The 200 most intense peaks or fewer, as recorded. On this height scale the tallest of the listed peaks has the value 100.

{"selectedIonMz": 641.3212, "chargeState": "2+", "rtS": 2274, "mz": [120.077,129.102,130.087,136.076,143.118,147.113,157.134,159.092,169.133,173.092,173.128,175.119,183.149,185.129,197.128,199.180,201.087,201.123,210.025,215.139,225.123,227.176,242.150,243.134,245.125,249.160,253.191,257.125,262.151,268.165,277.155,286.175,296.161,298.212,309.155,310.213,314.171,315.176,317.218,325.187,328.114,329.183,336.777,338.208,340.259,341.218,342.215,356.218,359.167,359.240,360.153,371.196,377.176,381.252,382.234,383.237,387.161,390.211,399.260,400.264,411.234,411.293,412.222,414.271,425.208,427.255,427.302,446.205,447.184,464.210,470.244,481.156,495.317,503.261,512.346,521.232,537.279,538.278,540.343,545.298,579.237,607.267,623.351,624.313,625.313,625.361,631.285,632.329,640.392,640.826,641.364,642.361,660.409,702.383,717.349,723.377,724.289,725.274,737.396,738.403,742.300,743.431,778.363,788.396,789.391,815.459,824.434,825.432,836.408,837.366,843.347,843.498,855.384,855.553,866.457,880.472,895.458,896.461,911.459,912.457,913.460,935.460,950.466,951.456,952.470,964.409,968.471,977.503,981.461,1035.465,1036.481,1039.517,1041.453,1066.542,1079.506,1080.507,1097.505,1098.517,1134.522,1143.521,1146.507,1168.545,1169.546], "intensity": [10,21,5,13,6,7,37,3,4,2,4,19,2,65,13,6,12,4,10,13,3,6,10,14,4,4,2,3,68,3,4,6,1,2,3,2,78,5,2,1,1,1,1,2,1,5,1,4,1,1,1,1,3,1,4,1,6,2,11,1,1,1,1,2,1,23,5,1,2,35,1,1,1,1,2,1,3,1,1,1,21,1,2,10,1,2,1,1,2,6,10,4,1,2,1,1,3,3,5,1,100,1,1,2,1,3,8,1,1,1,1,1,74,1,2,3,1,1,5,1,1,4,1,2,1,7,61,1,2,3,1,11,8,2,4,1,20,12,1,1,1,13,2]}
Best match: LAELIYDSDSR (0.99)
Modifications: none
Theoretical neutral mass: 1280.6248 Da
Precursor error: +2.3 ppm
Explained intensity: 72%
Protein's organism: Candidatus Methylomirabilis
Measured neutral mass: 1280.628 Da
Order not fixed by the main ion series: none
Fragment ions: 742.300 y6, 314.171 b3, 855.384 y7, 262.151 y2, 185.129 b2, 968.471 y8, 157.134 a2, 464.210 y4, 427.255 b4, 579.237 y5, 1097.505 y9, 175.119 y1, 243.134 EL internal, 136.076 immonium Y, 215.139 EL-28 internal, 1168.545 y10, 201.087 AE internal, 1098.517 y9 iso1, 399.260 a4, 199.180 LI-28 internal, 227.176 LI internal, 286.175 a3, 315.176 b3 iso1, 249.160 IY-28 internal, 1079.506 y9-18, 277.155 IY internal, 356.218 ELI internal, 245.125 y2-17, 724.289 y6-18, 725.274 y6-17, 377.176 y3, 225.123 EL-18 internal, 173.092 AE-28 internal, 338.208 ELI-18 internal, 512.346 a5, 1169.546 y10 iso1, 447.184 y4-17, 296.161 b3-18, 360.153 y3-17, 950.466 y8-18, 837.366 y7-18, 359.167 y3-18, 481.156 YDSD internal, 540.343 b5, 400.264 a4 iso1, 1080.507 y9-18 iso1

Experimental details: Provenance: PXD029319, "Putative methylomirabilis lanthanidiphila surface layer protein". In terms of species, the sample is from Candidatus Methylomirabilis lanthanidiphila. Conditions of this sample: material: enriched S-layer patches from bioreactor enrichment culture; medium: nitrite mineral medium with methane; extract: S-layer enrichment (SDS boiling, ultracentrifugation). Digestion of the proteins employed trypsin. Acquired on Q Exactive.